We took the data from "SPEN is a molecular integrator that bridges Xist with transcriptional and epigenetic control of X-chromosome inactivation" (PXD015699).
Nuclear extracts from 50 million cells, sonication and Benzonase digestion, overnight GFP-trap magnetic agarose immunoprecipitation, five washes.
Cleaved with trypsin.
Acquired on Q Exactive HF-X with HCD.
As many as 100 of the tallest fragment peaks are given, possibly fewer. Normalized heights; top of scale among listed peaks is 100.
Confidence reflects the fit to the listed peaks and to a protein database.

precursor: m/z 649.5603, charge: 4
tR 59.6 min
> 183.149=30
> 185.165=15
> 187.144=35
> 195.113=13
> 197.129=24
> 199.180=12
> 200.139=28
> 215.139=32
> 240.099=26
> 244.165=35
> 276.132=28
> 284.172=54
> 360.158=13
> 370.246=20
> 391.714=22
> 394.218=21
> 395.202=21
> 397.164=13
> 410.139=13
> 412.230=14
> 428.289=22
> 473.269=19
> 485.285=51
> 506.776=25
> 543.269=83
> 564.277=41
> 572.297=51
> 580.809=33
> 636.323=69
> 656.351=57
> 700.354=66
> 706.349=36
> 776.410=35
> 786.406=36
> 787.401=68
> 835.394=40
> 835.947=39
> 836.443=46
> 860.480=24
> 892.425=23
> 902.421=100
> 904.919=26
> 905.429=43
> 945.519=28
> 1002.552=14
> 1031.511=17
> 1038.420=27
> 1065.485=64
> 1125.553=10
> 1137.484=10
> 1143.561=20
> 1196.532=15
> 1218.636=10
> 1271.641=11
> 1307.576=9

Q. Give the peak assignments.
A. y2 at 284.172; y3 at 412.230; y4 at 543.269; y5 at 656.351; y6 at 787.401; y7 at 902.421; y8 at 1065.485; y9 at 1196.532; b3 at 370.246; b8++ at 506.776; b9++ at 572.297; b10 at 1271.641; b10++ at 636.323; b11++ at 700.354; b14++ at 904.919; y3-H2O at 394.218; y3-NH3 at 395.202; int. DMI at 360.158; int. MQH at 397.164; int. MYD at 410.139; b14++ isotope at 905.429

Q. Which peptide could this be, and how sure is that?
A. KQLKEQQEMQQMYDMIMQHK
Match confidence: 99%